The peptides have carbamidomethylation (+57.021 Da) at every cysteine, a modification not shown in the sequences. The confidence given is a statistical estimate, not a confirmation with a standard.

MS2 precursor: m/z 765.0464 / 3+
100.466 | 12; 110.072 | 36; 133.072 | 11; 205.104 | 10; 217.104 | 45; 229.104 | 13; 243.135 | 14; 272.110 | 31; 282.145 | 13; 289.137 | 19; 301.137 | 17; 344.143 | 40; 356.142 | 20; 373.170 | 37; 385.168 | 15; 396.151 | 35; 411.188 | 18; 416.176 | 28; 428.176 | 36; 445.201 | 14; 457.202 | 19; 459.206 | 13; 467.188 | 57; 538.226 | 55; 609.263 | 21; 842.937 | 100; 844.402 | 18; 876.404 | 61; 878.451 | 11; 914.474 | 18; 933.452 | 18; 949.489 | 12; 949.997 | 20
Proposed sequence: [+42.0106]-SEHAAAPGPGPNGGGGGGAAPVRGPR, 60%
Precursor neutral mass: 2292.117 Da
Labelled peaks:
100.466 | 12 (?); 110.072 | 36 (imm. H); 133.072 | 11 (?); 205.104 | 10 (?); 217.104 | 45 (?); 229.104 | 13 (?); 243.135 | 14 (?); 272.110 | 31 (?); 282.145 | 13 (?); 289.137 | 19 (?); 301.137 | 17 (?); 344.143 | 40 (?); 356.142 | 20 (?); 373.170 | 37 (b8-H2O++); 385.168 | 15 (?); 396.151 | 35 (b3); 411.188 | 18 (?); 416.176 | 28 (?); 428.176 | 36 (?); 445.201 | 14 (?); 457.202 | 19 (?); 459.206 | 13 (b10++); 467.188 | 57 (b4); 538.226 | 55 (b5); 609.263 | 21 (b6); 842.937 | 100 (y20++); 844.402 | 18 (?); 876.404 | 61 (?); 878.451 | 11 (y21++); 914.474 | 18 (?); 933.452 | 18 (?); 949.489 | 12 (y23++); 949.997 | 20 (y23++ isotope)

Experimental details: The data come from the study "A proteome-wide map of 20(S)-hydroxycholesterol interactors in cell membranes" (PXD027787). The sample originates from Mus musculus. Recorded for this sample: strain: NIH3T3; material: cell lysate; extract: biotinylated 20(S)-hydroxycholesterol probe pulldown. The proteins had been digested by trypsin. Tandem mass spectra were obtained by HCD.